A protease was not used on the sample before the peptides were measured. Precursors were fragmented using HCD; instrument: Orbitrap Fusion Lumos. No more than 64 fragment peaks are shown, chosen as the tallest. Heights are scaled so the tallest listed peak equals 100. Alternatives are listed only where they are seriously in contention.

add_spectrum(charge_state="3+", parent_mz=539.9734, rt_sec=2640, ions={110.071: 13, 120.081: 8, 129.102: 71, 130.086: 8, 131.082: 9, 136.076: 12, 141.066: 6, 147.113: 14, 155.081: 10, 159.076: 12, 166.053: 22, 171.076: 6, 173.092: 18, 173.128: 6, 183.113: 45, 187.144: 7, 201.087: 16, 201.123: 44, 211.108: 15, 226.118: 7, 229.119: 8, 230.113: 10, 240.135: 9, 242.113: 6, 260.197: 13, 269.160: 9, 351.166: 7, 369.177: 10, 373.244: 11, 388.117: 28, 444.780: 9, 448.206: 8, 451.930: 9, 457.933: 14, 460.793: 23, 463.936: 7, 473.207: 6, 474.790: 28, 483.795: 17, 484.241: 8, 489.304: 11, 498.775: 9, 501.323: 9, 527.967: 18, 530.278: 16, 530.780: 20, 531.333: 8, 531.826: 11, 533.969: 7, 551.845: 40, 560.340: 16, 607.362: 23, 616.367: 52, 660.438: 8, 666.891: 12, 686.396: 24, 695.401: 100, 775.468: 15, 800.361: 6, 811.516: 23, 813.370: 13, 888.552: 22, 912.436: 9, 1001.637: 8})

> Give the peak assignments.
147.11: y1; 660.44: y6; 775.47: y7; 888.55: y8; 444.78: y8++; 1001.64: y9; 501.32: y9++; 551.85: y10++; 616.37: y11++; 666.89: y12++; 695.40: y13++; 463.94: y13+++; 229.12: b2; 129.10: y1-H2O; 130.09: y1-NH3; 607.36: y11-H2O++; 686.40: y13-H2O++; 211.11: b2-H2O; 369.18: b4-H2O; 201.12: a2; 533.97: prec-H2O+++

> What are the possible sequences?
EVGTETIIDKSKAVK
Probability: 99%